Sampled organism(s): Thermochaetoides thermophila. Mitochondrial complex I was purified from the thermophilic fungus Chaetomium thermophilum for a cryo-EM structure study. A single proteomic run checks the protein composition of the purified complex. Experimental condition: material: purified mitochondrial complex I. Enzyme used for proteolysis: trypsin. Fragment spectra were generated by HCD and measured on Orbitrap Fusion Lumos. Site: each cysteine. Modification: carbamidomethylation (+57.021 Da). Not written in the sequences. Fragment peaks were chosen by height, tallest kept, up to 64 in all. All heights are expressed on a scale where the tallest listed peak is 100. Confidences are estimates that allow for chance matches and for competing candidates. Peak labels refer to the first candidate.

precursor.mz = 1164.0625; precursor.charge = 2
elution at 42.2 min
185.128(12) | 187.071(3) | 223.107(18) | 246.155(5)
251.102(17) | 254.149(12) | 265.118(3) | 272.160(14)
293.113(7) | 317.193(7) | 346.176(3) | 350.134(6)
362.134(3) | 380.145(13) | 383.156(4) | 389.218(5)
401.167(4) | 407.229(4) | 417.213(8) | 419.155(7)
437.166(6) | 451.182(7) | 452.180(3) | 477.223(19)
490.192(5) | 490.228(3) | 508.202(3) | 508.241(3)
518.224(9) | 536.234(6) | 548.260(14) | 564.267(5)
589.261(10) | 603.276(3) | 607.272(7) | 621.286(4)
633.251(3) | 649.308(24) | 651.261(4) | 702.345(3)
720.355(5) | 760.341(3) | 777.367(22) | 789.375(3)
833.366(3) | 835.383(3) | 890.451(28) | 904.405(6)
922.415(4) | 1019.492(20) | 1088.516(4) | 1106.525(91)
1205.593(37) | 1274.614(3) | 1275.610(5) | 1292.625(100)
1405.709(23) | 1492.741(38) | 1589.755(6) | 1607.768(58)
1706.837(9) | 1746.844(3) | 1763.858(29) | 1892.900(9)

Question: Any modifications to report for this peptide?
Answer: No, there is none to report.

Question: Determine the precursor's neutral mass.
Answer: 2326.110 Da. Working: subtract the proton mass 1.00728 from the m/z, then multiply by 2.

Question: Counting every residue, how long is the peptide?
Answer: 22 residues long.

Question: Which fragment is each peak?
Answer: 246.155 (y2), 317.193 (y3), 477.223 (y4), 548.260 (y5), 649.308 (y6), 777.367 (y7), 890.451 (y8), 1019.492 (y9), 1106.525 (y10), 1205.593 (y11), 1292.625 (y12), 1405.709 (y13), 1492.741 (y14), 1607.768 (y15), 1706.837 (y16), 1763.858 (y17), 1892.900 (y18), 185.128 (b2), 272.160 (b3), 564.267 (b5), 621.286 (b6), 720.355 (b7), 835.383 (b8), 922.415 (b9), 760.341 (y7-NH3), 1088.516 (y10-H2O), 1274.614 (y12-H2O), 1275.610 (y12-NH3), 1589.755 (y15-H2O), 1746.844 (y17-NH3), 254.149 (b3-H2O), 417.213 (b4-H2O), 603.276 (b6-H2O), 702.345 (b7-H2O), 904.405 (b9-H2O), 187.071 (internal EG), 223.107 (internal SY-CO), 251.102 (internal SY), 265.118 (internal YE-CO), 293.113 (internal YE), 350.134 (internal YEG), 362.134 (internal SYE-H2O), 380.145 (internal SYE), 401.167 (internal EGVD), 437.166 (internal SYEG)

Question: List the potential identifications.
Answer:
- AISYEGVDSLSVSELQTACAAR	confident